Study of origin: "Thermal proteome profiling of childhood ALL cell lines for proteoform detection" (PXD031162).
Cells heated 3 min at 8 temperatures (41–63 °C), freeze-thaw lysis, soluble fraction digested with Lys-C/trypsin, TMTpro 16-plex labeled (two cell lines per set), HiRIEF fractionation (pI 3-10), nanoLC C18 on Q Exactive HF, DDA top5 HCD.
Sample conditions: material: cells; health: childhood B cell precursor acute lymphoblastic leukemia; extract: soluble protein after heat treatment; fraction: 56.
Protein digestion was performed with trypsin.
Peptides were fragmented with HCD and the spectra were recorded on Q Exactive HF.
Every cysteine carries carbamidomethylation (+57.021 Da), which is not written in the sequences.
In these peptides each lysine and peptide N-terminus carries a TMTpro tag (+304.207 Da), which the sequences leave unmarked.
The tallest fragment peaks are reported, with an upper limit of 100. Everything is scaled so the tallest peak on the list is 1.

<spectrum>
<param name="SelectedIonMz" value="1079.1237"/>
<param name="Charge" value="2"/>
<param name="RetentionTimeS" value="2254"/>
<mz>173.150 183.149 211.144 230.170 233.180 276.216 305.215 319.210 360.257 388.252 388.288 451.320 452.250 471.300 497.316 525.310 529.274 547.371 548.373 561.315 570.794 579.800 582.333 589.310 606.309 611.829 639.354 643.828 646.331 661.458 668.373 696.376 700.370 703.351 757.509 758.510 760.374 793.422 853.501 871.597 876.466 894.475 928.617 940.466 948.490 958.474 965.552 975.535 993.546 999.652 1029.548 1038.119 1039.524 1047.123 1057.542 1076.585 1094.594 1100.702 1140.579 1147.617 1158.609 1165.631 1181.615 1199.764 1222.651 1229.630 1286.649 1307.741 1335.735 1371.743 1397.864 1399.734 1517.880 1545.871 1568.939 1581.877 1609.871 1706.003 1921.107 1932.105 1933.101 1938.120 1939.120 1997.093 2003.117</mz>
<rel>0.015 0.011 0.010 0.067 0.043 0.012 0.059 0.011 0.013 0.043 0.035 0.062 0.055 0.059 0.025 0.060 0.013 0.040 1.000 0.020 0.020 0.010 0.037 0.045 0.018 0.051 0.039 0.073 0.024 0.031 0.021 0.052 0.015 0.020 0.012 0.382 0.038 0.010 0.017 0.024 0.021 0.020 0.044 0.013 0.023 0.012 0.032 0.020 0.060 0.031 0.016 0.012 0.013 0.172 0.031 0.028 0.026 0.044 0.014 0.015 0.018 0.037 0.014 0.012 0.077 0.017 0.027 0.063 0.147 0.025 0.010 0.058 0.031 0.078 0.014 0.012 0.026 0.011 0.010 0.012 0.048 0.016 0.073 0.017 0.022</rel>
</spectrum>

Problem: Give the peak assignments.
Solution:
183.15	int. LP-CO
211.14	int. LP
305.22	tag ion
451.32	y1
452.25	b1
525.31	b2-CH4SO
529.27	b8++
548.37	y2
561.32	a2
570.79	b9-H2O++
579.80	b9++
582.33	b3-CH4SO
589.31	b2
606.31	b10-H2O++
639.35	b4-CH4SO
643.83	b11++
646.33	b3
661.46	y3
696.38	b5-CH4SO
700.37	b12++
703.35	b4
758.51	y4
760.37	b5
853.50	y15++
871.60	y5
894.48	b7-CH4SO
928.62	y6
940.47	b7-H2O
958.47	b7
993.55	b8-CH4SO
999.65	y7
1029.55	a8
1039.52	b8-H2O
1047.12	parent-CH4SO++
1057.54	b8
1094.59	b9-CH4SO
1100.70	y8
1140.58	b9-H2O
1165.63	b10-CH4SO
1199.76	y9
1222.65	b11-CH4SO
1229.63	b10
1286.65	b11
1335.74	b12-CH4SO
1371.74	a12
1397.86	y11
1399.73	b12
1545.87	b14-CH4SO
1568.94	y14
1581.88	a14
1609.87	b14
1706.00	y15

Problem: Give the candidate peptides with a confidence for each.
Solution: M[Oxidation]HGGGPTVTAGLPLPK
Estimated confidence: near certain
Other candidates: none in contention

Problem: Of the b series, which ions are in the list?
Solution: b1, b2, b3, b4, b5, b7, b8, b9, b10, b11, b12 and b14.

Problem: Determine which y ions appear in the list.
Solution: y1, y2, y3, y4, y5, y6, y7, y8, y9, y11, y14 and y15.

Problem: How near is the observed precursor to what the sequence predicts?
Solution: From the calculated m/z, 1079.1209, an error of +2.6 ppm follows.